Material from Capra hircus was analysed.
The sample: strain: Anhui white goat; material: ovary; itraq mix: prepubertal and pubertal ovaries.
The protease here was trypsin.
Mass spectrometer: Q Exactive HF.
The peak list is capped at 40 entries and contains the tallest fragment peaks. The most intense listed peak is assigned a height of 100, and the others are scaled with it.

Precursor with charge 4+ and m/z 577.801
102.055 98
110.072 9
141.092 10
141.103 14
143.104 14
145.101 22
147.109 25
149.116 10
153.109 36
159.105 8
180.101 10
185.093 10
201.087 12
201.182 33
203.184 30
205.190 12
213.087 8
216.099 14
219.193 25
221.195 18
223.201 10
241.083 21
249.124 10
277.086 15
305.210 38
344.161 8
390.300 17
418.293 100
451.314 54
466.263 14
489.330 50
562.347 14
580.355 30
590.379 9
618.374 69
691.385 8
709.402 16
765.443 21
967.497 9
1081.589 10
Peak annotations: y1+ +K[iTRAQ8plex] at 451.314 | y2+ +E at 580.355 | y3+ +E at 709.402 | y5+ +EE at 967.497 | b1+ +[iTRAQ8plex]-I at 418.293 | b2+ +A at 489.330 | b3+ +E at 618.374 | b4+ +F at 765.443 | b7+ +TTN at 1081.589 | y2-H2O+ at 562.347 | y3-H2O+ at 691.385 | a1+ at 390.300 | a3+ at 590.379 | AE internal at 201.087 | TN internal at 216.099 | FT internal at 249.124 | M[Oxidation]E internal at 277.086 | imm(E) at 102.055 | tag ion at 305.210
Candidates, best first:
1. [iTRAQ8plex]-IAEFTTNLM[Oxidation]EEEEK[iTRAQ8plex] (99%)
Formula: C86[13C]14H162N22[15N]2O35S
Backbone bonds with an ion: 9 of 13
Stretches of unproven order: T5-N7, L8-M9